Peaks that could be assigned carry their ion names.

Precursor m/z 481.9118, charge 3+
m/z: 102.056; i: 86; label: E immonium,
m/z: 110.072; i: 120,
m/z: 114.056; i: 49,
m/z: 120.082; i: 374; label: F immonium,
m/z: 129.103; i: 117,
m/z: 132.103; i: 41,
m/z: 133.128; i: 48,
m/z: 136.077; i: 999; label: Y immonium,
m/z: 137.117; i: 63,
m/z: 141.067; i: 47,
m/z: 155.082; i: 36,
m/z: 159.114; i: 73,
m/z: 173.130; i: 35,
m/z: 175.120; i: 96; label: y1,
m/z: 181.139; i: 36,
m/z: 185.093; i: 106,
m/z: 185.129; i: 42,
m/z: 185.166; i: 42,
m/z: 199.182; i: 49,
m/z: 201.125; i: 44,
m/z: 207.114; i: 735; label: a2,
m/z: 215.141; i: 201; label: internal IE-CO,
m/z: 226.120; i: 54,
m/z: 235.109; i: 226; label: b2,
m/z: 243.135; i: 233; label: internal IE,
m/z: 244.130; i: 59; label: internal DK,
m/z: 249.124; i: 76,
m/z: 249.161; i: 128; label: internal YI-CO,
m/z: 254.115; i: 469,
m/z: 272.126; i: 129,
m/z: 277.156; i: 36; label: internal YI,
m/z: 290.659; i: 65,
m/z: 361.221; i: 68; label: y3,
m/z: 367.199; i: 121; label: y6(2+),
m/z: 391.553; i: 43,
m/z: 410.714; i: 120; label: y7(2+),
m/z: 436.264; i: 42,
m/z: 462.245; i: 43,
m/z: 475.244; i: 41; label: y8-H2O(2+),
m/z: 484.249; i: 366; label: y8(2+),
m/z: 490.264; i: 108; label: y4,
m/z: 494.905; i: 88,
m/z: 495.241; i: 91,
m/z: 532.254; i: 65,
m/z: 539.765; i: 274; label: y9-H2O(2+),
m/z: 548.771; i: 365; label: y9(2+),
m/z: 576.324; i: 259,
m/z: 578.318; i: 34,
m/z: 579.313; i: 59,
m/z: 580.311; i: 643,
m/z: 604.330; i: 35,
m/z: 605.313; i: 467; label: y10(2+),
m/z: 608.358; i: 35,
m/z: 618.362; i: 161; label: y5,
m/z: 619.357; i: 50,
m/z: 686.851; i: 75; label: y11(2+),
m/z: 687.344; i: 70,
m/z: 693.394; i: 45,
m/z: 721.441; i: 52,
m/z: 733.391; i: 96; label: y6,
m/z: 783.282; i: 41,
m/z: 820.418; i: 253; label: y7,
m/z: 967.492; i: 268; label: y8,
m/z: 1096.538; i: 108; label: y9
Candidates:
* AYIEFSDKESVR | almost certain
Modifications: none | Monoisotopic mass: 1442.7042 Da | Error: +6.5 ppm | Share of listed intensity explained: 64% | Cleavages seen: 10 of 11 | Source protein: Polyadenylate-binding protein 2 (PABPN1, Q86U42) | Location: 216-227 | Neutral mass: 1442.714 Da | Stretches of unproven order: S10-V11

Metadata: Source organism: Homo sapiens. The sample: extract: whole proteome; method: triplex SILAC (light/medium/heavy), basic reversed-phase fractionation, Q Exactive; silac mix: light DMSO, medium lenalidomide 1 uM, heavy lenalidomide 10 uM; fraction: 17. Method used for fragmentation: HCD.